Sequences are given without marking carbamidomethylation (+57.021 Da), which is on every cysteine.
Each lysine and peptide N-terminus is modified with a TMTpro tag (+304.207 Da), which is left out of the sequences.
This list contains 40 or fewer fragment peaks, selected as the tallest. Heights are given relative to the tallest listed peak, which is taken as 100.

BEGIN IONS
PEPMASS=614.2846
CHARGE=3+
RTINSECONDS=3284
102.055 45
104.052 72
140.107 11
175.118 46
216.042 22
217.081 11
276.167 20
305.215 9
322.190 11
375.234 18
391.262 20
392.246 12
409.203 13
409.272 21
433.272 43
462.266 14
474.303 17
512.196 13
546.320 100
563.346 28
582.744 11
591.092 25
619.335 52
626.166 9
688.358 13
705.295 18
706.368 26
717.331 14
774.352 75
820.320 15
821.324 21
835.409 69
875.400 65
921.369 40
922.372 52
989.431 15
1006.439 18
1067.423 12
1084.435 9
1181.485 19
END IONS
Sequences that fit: {"QADSEMTGY[Phospho]VVTR": "99%"}
Modifications: phosphorylation on Y9 | Elemental formula: C68[13C]7H123N18[15N]2O29PS | Calculated monoisotopic mass: 1839.8399 Da | Mass error: -4.3 ppm | Intensity explained: 57% | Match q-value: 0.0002 | Organism: Homo sapiens | Residues whose order the peaks leave open: A2-D3
Fragment matches:
- y6, 774.352
- imm. M, 104.052
- b5, 835.409
- y7, 875.400
- b3, 619.335
- y1, 175.118
- imm. E, 102.055
- b1, 433.272
- b4, 706.368
- imm. Y(ph), 216.042
- y2, 276.167
- y8, 1006.439
- y3, 375.234
- y4, 474.303
- y5, 717.331
- b4-18, 688.358
- int SE, 217.081
- tag ion, 305.215

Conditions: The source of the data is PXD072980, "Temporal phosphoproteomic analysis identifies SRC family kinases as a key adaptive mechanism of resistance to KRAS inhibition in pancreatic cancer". The origin of the sample is Homo sapiens. Sample details: strain: SU.86.86; material: pancreatic cancer cells. Cleaved with trypsin. Instrument: Orbitrap Exploris 480 (fragmentation by HCD).